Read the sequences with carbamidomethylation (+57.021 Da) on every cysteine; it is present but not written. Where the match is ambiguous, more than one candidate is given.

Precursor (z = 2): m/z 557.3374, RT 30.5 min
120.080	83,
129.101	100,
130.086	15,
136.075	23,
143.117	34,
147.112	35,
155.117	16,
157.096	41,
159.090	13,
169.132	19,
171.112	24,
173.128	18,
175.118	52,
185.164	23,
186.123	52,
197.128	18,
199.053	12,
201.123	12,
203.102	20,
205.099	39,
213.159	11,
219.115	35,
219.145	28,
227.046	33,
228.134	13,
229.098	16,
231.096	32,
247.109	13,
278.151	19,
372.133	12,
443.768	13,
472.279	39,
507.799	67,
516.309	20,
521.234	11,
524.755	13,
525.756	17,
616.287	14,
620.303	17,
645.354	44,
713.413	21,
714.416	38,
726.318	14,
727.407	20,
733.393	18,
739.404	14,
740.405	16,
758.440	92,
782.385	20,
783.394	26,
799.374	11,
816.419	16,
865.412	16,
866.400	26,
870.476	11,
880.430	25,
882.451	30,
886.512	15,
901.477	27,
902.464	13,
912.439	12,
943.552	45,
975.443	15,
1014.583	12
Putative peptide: VAGKLELLDR, 99%
Modified residues: none; Theoretical neutral mass: 1112.6554 Da; Mass error: +4.4 ppm; Matched intensity: 27%; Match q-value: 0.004; From protein: SWI/SNF chromatin remodeling complex core catalytic subunit swsn-4 (swsn-4, G5EF53); Protein's organism: Caenorhabditis elegans
Assignments:
143.117: a2
171.112: b2
175.118: y1
228.134: b3
443.768: y7^2+
472.279: y8^2+
507.799: y9^2+
516.309: y4
645.354: y5
758.440: y6
943.552: y8
1014.583: y9

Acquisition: The sample derives from Caenorhabditis elegans. Conditions of this sample: material: embryos; treatment: heat stress (26 °C); extract: GFP-Trap immunoprecipitation. The sample was digested using trypsin. Tandem mass spectra were obtained on Orbitrap Exploris 480 by means of HCD fragmentation.